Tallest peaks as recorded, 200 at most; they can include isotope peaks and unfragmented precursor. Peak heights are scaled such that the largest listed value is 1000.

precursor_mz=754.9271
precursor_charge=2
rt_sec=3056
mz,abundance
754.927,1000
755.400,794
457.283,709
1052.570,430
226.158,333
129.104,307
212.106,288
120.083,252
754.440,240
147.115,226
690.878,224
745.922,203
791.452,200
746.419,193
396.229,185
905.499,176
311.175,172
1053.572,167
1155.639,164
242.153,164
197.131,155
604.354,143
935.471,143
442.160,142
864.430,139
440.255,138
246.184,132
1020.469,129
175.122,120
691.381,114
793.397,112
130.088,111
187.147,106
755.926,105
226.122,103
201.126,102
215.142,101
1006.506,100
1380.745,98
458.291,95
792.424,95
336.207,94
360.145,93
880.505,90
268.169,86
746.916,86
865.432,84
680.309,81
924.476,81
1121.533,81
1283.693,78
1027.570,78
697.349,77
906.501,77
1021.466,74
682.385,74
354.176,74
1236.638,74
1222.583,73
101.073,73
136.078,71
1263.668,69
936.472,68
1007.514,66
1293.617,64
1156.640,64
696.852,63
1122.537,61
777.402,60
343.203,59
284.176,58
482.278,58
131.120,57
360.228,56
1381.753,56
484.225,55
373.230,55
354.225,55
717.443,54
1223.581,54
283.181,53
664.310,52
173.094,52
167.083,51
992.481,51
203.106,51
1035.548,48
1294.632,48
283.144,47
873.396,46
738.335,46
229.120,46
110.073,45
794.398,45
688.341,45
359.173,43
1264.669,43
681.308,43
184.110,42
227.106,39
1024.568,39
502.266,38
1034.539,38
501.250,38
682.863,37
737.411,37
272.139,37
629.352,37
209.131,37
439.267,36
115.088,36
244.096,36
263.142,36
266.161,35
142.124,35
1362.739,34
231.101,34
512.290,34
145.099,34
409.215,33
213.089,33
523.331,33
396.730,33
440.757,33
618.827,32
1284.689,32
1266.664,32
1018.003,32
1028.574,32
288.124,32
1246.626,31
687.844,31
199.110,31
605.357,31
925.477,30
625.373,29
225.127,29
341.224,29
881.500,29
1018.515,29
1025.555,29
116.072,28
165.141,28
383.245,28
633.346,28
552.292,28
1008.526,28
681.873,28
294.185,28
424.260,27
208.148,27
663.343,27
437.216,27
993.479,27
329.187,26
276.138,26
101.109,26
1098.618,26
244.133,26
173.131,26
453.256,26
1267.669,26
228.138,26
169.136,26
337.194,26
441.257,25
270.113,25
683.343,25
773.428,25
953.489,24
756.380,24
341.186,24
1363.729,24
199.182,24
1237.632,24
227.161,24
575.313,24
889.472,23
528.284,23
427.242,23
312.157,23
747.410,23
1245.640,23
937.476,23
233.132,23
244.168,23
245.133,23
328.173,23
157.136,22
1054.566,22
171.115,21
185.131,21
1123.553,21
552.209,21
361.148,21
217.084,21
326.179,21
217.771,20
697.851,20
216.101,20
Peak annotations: 147.12 [y1+] | 246.18 [y2+] | 360.23 [y3+] | 457.28 [y4+] | 604.35 [y5+] | 717.44 [y6+] | 880.51 [y7+] | 1027.57 [y8+] | 1098.62 [y9+] | 1155.64 [y10+] | 1283.69 [y11+] | 1380.75 [y12+] | 690.88 [y12++] | 226.16 [b2+] | 482.28 [b5+] | 629.35 [b6+] | 905.50 [b8+] | 453.26 [b8++] | 1052.57 [b9+] | 575.31 [b10++] | 1263.67 [b11+] | 1362.74 [b12+] | 681.87 [b12++] | 129.10 [y1-H2O+] | 130.09 [y1-NH3+] | 343.20 [y3-NH3+] | 440.26 [y4-NH3+] | 1266.66 [y11-NH3+] | 208.15 [b2-H2O+] | 209.13 [b2-NH3+] | 336.21 [b3-H2O+] | 337.19 [b3-NH3+] | 1035.55 [b9-NH3+] | 101.11 [a1+] | 1024.57 [a9+] | 745.92 [parent-H2O++] | 754.93 [parent++] | 184.11 [internal-PN-CO] | 212.11 [internal-PN] | 226.12 [internal-PQ] | 245.13 [internal-FP] | 276.14 [internal-GAF] | 283.14 [internal-PQG] | 311.18 [internal-PNV] | 501.25 [internal-PQGAF] | 101.07 [immonium Q] | 120.08 [immonium F] | 136.08 [immonium Y] | 227.16 [b2+ isotope] | 441.26 [y4-NH3+ isotope] | 605.36 [y5+ isotope] | 691.38 [y12++ isotope] | 746.42 [parent-H2O++ isotope] | 746.92 [parent-H2O++ 2nd isotope] | 906.50 [b8+ isotope] | 1028.57 [y8+ isotope] | 1053.57 [b9+ isotope] | 1156.64 [y10+ isotope] | 1264.67 [b11+ isotope] | 1267.67 [y11-NH3+ isotope] | 1284.69 [y11+ isotope] | 1381.75 [y12+ isotope]
Sequence: KPQGAFYLFPNVK
Confidence: very strong
Modifications: none; Molecular formula: C74H109N17O17; Theoretical neutral mass: 1507.8187 Da; Precursor mass error: +13.9 ppm; Matched intensity: 49%; Bond coverage: 12 of 12; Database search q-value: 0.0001
Probable co-eluting peptide: LTATDAAAINEFDR, 2+, precursor 754.38. Ions: 175.12 [y1+] | 215.14 [b2+] | 680.31 [y5+] | 793.40 [y6+] | 864.43 [y7+] | 935.47 [y8+] | 1006.51 [y9+] | 1121.53 [y10+] | 1222.58 [y11+] | 1293.62 [y12+]

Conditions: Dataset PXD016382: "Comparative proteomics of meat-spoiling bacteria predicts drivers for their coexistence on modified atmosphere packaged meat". Conditions of this sample: material: bacterial cells; medium: meat simulation medium; time: exponential growth phase. Enzyme used for proteolysis: trypsin. Fragment spectra were generated by HCD and measured on Q Exactive HF-X.